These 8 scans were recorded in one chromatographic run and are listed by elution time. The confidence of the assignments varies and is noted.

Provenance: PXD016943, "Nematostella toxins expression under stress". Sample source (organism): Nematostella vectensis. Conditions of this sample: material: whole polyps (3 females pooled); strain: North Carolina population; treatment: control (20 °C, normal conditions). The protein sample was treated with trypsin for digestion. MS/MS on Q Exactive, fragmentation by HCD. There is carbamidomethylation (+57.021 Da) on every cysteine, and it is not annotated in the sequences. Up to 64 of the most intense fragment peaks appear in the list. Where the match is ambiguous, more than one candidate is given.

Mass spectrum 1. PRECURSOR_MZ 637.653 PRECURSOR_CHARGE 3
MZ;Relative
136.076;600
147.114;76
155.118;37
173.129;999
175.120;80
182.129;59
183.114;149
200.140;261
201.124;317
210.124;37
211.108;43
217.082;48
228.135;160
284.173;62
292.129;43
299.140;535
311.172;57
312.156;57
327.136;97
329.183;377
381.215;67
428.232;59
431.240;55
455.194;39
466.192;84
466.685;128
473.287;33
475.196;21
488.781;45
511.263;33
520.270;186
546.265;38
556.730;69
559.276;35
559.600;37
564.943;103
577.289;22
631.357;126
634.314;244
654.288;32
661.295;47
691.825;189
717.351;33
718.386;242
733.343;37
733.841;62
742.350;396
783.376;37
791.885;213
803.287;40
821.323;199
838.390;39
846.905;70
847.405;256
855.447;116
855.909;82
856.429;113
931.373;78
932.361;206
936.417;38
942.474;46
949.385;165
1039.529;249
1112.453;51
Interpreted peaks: 175.120 y1; 473.287 y4; 631.357 y6; 718.386 y7; 855.447 y8; 428.232 y8²⁺; 942.474 y9; 1039.529 y10; 520.270 y10²⁺; 577.289 y11²⁺; 634.314 y13²⁺; 691.825 y14²⁺; 742.350 y15²⁺; 791.885 y16²⁺; 855.909 y17²⁺; 201.124 b2; 329.183 b3; 511.263 y10-H2O²⁺; 733.343 y15-H2O²⁺; 733.841 y15-NH3²⁺; 783.376 y16-NH3²⁺; 846.905 y17-H2O²⁺; 847.405 y17-NH3²⁺; 183.114 b2-H2O; 311.172 b3-H2O; 312.156 b3-NH3; 173.129 a2; 200.140 internal-VQ-CO; 217.082 internal-TD; 228.135 internal-VQ
First choice: TVQVTDGGNPSHSGTANIR, very strong, 99%
Chemical formula: C77H127N27O30; Matched intensity: 61%; Measured neutral mass: 1909.937 Da

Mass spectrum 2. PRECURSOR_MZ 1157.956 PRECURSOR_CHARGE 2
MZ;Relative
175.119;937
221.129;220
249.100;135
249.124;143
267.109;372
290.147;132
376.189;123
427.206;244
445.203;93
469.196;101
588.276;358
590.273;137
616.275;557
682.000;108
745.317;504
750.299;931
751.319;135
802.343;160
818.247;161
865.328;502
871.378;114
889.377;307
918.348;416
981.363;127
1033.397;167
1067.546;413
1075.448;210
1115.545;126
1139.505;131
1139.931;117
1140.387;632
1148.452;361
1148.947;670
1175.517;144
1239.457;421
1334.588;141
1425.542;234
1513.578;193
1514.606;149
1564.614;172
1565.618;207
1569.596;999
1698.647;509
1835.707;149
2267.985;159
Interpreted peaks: 175.119 y1; 290.147 y2; 427.206 y3; 590.273 y4; 750.299 y5; 865.328 y6; 1140.387 y8; 1239.457 y9; 1425.542 y10; 1569.596 y12; 1698.647 y13; 1835.707 y14; 918.348 y14²⁺; 1033.397 y16²⁺; 249.124 b2; 616.275 b5; 745.317 b6; 802.343 b7; 889.377 b8; 1075.448 b9; 1564.614 b13; 221.129 a2; 588.276 a5; 1148.452 parent-H2O²⁺; 1148.947 parent-NH3²⁺; 249.100 internal-EH-H2O; 267.109 internal-EH; 1565.618 b13 M+1
First choice: TFTEHEGSWVCDDCYHDR at M+1, very strong, 99%
Chemical formula: C97H132N28O35S2; Matched intensity: 81%; Measured neutral mass: 2313.897 Da (M+1 peak)

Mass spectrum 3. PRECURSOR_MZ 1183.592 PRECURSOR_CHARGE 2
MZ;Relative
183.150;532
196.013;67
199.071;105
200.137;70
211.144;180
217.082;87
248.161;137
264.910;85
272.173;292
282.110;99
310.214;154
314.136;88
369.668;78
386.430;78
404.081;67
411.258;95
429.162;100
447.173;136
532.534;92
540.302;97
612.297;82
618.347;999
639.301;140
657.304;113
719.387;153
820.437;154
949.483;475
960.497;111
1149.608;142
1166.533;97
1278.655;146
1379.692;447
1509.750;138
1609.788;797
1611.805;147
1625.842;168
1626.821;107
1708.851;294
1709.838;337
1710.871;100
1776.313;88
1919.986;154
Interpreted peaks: 248.161 y2; 618.347 y6; 719.387 y7; 820.437 y8; 949.483 y9; 1149.608 y11; 1278.655 y12; 1379.692 y13; 1609.788 y15; 1708.851 y16; 447.173 b4; 657.304 b6; 429.162 b4-H2O; 639.301 b6-H2O; 183.150 internal-PI-CO; 199.071 internal-SE-H2O; 211.144 internal-PI; 217.082 internal-SE; 310.214 internal-PIV; 314.136 internal-SEP; 411.258 internal-PIVT; 540.302 internal-PIVTE
First choice: ETSEPIVTETETVETTPSSVTK at M+1, very strong, 99%
Chemical formula: C99H165N23O43; Matched intensity: 69%; Measured neutral mass: 2365.169 Da (M+1 peak)

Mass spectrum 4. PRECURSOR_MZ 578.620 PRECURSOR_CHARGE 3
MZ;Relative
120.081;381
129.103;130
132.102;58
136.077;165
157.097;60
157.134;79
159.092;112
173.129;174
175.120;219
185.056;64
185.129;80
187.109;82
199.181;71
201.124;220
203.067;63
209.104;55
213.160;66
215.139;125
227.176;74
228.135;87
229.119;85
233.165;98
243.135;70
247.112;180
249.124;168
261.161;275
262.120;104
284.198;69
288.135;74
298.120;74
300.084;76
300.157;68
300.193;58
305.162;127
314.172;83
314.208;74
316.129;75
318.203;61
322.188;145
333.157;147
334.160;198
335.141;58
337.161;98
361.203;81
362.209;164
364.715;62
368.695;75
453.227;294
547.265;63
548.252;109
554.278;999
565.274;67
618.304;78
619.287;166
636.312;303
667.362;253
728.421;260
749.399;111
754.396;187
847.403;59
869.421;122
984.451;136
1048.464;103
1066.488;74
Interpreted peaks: 175.120 y1; 322.188 y2; 453.227 y3; 554.278 y4; 667.362 y5; 754.396 y6; 869.421 y7; 984.451 y8; 337.161 b3; 565.274 b5; 636.312 b6; 749.399 b7; 1066.488 b10; 305.162 y2-NH3; 368.695 y6-H2O²⁺; 547.265 b5-H2O; 548.252 b5-NH3; 618.304 b6-H2O; 619.287 b6-NH3; 847.403 b8-NH3; 1048.464 b10-H2O; 157.134 internal-AL-CO; 173.129 internal-SL-CO; 185.056 internal-DS-H2O; 185.129 internal-AL; 201.124 internal-SL; 203.067 internal-DS; 209.104 internal-AH; 215.139 internal-LT; 229.119 internal-LD; 300.157 internal-LDA; 120.081 F immonium
First choice: QAHLDALDDSLTMFR at M+1, very strong, 99%
Chemical formula: C74H117N21O25S; Matched intensity: 60%; Measured neutral mass: 1732.838 Da (M+1 peak)

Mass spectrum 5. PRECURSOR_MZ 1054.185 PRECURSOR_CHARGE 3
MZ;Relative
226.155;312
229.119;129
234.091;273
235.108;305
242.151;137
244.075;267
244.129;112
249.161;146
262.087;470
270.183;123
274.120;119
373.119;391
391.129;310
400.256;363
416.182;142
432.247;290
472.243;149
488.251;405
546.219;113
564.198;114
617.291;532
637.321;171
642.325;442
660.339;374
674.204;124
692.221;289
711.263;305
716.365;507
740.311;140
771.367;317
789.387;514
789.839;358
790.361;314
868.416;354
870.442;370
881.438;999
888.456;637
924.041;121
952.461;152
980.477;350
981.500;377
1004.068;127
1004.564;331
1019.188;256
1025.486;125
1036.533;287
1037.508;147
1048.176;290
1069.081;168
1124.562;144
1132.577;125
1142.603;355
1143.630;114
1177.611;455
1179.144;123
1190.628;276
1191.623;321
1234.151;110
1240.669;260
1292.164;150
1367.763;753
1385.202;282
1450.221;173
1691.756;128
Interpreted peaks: 432.247 y4; 1142.603 y11; 1367.763 y13; 924.041 y18²⁺; 1004.068 y19²⁺; 1177.611 y22²⁺; 1234.151 y23²⁺; 262.087 b2; 391.129 b3; 692.221 b6; 244.129 y2-H2O; 244.075 b2-H2O; 373.119 b3-H2O; 674.204 b6-H2O; 234.091 a2; 270.183 internal-VGL; 1004.564 y19²⁺ M+1
First choice: CTEGEDISMECPVGLIPKPGTLNLDGLDK at M+2, strong, 90%
Chemical formula: C133H220N34O48S3; Matched intensity: 27%; Measured neutral mass: 3159.533 Da (M+2 peak)

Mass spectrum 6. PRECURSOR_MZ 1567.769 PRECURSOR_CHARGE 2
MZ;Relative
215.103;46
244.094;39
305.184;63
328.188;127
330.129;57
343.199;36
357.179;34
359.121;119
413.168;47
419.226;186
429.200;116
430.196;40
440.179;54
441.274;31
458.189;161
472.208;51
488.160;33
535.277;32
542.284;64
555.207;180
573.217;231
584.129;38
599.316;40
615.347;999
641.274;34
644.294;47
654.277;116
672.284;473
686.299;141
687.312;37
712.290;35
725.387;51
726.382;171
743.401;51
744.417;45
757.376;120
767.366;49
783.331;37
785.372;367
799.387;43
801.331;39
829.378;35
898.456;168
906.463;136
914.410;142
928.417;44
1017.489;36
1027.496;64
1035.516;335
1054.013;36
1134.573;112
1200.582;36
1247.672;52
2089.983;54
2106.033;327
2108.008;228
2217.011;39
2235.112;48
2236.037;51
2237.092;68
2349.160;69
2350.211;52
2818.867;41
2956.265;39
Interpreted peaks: 305.184 y3; 419.226 y4; 615.347 y6; 743.401 y7; 906.463 y8; 1035.516 y9; 1134.573 y10; 1247.672 y11; 1054.013 y18²⁺; 2236.037 y19; 2349.160 y20; 244.094 b3; 359.121 b4; 458.189 b5; 573.217 b6; 672.284 b7; 785.372 b8; 898.456 b9; 1027.496 b10; 725.387 y7-H2O; 726.382 y7-NH3; 1017.489 y9-H2O; 2089.983 y18-NH3; 440.179 b5-H2O; 555.207 b6-H2O; 654.277 b7-H2O; 767.366 b8-H2O; 430.196 a5; 644.294 a7; 757.376 a8; 215.103 internal-DV; 328.188 internal-DVI; 330.129 internal-DVD; 429.200 internal-DVDV; 441.274 internal-DVII; 488.160 internal-DN[Deamidated]QE
First choice: GGEDVDVIIEPQDN[Deamidated]QEFLVEYQPVNTGK at M+1, weak, 50%; GGEDVDVIIEPQDNQEFLVEYQPVNTGK at M+2, very weak, 20%; GGEDVDVIIEPQDNQ[Deamidated]EFLVEYQPVNTGK at M+1, very weak, 15%; GGEDVDVIIEPQ[Deamidated]DNQEFLVEYQPVNTGK at M+1, very weak, 5%
Measured neutral mass: 3133.523 Da (M+1 peak)

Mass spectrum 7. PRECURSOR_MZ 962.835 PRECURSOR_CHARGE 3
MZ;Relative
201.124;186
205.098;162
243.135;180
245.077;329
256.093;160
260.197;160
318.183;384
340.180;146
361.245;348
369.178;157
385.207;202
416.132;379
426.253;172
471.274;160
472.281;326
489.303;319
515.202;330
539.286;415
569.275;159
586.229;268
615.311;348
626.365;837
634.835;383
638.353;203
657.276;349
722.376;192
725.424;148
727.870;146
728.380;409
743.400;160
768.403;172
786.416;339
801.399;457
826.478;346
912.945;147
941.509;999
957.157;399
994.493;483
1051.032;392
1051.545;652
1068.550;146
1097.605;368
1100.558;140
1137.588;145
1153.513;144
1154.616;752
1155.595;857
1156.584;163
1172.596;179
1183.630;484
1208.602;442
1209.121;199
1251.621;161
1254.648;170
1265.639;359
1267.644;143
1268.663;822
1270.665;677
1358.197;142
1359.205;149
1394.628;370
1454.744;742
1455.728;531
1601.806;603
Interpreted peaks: 260.197 y2; 361.245 y3; 489.303 y4; 626.365 y5; 725.424 y6; 826.478 y7; 941.509 y8; 1097.605 y10; 1154.616 y11; 1268.663 y12; 634.835 y12²⁺; 1454.744 y14; 727.870 y14²⁺; 1601.806 y15; 801.399 y15²⁺; 994.493 y19²⁺; 1051.032 y20²⁺; 1100.558 y21²⁺; 1208.602 y23²⁺; 1358.197 y25²⁺; 471.274 b3; 786.416 b6; 1172.596 b10; 472.281 y4-NH3; 1137.588 y11-NH3; 1251.621 y12-NH3; 340.180 b2-H2O; 569.275 b4-NH3; 768.403 b6-H2O; 1068.550 b9-NH3; 957.157 parent-NH3³⁺; 201.124 internal-TV; 205.098 internal-FG; 318.183 internal-IFG
First choice: [Carbamyl]-KWIDTVLGESIFGENGGVDTVHQTLK, strong, 90%
Chemical formula: C128H200N34O42; Matched intensity: 57%; Measured neutral mass: 2885.483 Da

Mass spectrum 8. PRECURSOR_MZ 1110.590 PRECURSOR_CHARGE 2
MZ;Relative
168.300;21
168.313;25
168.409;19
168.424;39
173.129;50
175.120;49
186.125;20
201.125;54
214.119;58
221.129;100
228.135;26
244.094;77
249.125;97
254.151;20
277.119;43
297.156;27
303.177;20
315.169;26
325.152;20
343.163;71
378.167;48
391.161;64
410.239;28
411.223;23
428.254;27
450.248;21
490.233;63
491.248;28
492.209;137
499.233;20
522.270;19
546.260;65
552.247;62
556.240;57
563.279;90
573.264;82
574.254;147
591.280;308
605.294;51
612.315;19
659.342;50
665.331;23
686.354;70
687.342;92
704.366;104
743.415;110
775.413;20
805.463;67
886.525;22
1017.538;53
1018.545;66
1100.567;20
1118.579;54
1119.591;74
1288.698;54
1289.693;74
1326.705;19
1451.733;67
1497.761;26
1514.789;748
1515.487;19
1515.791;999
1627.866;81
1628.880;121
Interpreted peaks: 175.120 y1; 303.177 y2; 450.248 y3; 805.463 y6; 1017.538 y8; 1118.579 y9; 1288.698 y11; 1514.789 y13; 1627.866 y14; 249.125 b2; 378.167 b3; 492.209 b4; 591.280 b5; 704.366 b6; 1100.567 b10; 1497.761 y13-NH3; 573.264 b5-H2O; 574.254 b5-NH3; 686.354 b6-H2O; 687.342 b6-NH3; 221.129 a2; 186.125 internal-NV-CO; 214.119 internal-NV; 244.094 internal-EN; 277.119 internal-FE; 325.152 internal-ENV-H2O; 343.163 internal-ENV; 391.161 internal-FEN; 490.233 internal-FENV; 1018.545 y8 M+1; 1119.591 y9 M+1; 1289.693 y11 M+1; 1515.791 y13 M+1; 1628.880 y14 M+1
First choice: TFENVIPEGITPDEILFQR at M+2, very strong, 99%
Chemical formula: C101H156N24O32; Matched intensity: 79%; Measured neutral mass: 2219.165 Da (M+2 peak)